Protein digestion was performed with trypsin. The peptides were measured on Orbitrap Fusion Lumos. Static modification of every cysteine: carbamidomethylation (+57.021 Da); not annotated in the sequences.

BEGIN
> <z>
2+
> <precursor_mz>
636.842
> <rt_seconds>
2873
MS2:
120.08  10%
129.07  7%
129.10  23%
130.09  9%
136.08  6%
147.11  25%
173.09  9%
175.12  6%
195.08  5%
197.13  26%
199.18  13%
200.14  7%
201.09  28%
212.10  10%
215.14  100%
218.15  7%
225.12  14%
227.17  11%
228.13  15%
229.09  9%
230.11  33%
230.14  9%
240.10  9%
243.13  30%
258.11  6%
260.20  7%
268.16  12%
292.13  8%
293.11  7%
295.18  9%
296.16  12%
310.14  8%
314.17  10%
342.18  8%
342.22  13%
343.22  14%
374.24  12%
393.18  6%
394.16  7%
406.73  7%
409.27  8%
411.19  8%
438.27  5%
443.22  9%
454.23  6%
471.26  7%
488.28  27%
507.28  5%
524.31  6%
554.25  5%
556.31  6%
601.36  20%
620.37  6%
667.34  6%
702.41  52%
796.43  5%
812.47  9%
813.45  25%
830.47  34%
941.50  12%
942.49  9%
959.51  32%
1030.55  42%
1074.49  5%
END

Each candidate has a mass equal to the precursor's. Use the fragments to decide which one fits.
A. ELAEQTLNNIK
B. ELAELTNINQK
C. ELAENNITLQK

Choice A (ELAEQTLNNIK).

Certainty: 99%
Fragment annotation: 147.11 = y1 | 260.20 = y2 | 374.24 = y3 | 488.28 = y4 | 601.36 = y5 | 702.41 = y6 | 830.47 = y7 | 959.51 = y8 | 1030.55 = y9 | 243.13 = b2 | 314.17 = b3 | 129.10 = y1-H2O | 130.09 = y1-NH3 | 471.26 = y4-NH3 | 812.47 = y7-H2O | 813.45 = y7-NH3 | 406.73 = y7-H2O^2 | 941.50 = y8-H2O | 942.49 = y8-NH3 | 225.12 = b2-H2O | 296.16 = b3-H2O | 554.25 = b5-NH3 | 215.14 = a2 | 173.09 = internal AE-CO | 200.14 = internal LN-CO | 201.09 = internal AE | 212.10 = internal QT-H2O | 228.13 = internal LN | 229.09 = internal NN | 230.11 = internal QT | 240.10 = internal EQ-H2O | 258.11 = internal EQ | 342.18 = internal LNN